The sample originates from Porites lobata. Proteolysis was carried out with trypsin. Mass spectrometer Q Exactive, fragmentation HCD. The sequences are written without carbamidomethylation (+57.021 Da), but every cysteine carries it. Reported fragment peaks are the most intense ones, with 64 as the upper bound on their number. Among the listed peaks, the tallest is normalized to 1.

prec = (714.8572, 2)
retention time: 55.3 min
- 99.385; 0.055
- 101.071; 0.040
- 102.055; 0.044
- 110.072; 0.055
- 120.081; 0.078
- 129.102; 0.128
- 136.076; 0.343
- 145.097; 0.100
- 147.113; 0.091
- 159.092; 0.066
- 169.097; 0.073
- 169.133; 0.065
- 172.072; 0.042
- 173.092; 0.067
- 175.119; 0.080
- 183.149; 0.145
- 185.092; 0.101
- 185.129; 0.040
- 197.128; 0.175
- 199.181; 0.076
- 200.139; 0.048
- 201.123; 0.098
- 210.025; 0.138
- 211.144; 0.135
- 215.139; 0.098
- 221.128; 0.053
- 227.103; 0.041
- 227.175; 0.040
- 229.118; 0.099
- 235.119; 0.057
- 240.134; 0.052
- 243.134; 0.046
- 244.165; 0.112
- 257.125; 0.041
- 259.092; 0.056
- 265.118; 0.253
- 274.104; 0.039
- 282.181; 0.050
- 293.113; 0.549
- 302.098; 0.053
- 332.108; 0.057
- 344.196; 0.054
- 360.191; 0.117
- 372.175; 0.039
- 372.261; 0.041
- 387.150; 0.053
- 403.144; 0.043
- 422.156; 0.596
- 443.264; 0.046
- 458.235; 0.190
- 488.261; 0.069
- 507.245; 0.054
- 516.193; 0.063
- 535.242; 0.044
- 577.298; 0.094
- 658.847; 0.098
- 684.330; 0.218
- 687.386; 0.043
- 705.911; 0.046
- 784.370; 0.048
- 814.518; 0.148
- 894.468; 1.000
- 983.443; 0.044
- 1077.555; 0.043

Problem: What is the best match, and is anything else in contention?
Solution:
1) YEEIPIPEPGER (prob. 98%)

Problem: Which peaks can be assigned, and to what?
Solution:
102.055 → immonium E
136.076 → immonium Y
175.119 → y1
183.149 → internal-IP-CO
211.144 → internal-IP
215.139 → internal-EI-CO
227.103 → internal-PE
243.134 → internal-EI
259.092 → internal-EE
265.118 → a2
293.113 → b2
372.175 → internal-EEI
422.156 → b3
458.235 → y4
507.245 → a4
535.242 → b4
684.330 → y6
894.468 → y8